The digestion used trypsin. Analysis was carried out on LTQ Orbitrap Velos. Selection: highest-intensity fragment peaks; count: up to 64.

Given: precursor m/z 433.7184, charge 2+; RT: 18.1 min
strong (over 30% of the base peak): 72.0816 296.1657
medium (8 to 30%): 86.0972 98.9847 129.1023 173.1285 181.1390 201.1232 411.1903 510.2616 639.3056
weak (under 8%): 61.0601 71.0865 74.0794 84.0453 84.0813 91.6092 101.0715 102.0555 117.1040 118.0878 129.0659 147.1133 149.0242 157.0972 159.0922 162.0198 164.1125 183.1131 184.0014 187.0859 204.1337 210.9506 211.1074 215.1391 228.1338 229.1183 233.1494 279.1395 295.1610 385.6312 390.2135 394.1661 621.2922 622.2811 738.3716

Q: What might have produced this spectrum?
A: QVEEAER[+6.0201] (confidence 99%)

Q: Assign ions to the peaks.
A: 72.08: imm V; 181.14: y1; 201.12: int VE-CO; 639.31: y5; 510.26: y4; 229.12: int VE; 228.13: b2; 621.29: y5-H2O; 102.06: imm E; 101.07: a1; 164.11: y1-NH3; 211.11: b2-NH3; 738.37: y6; 622.28: y5-NH3; 84.05: imm E-H2O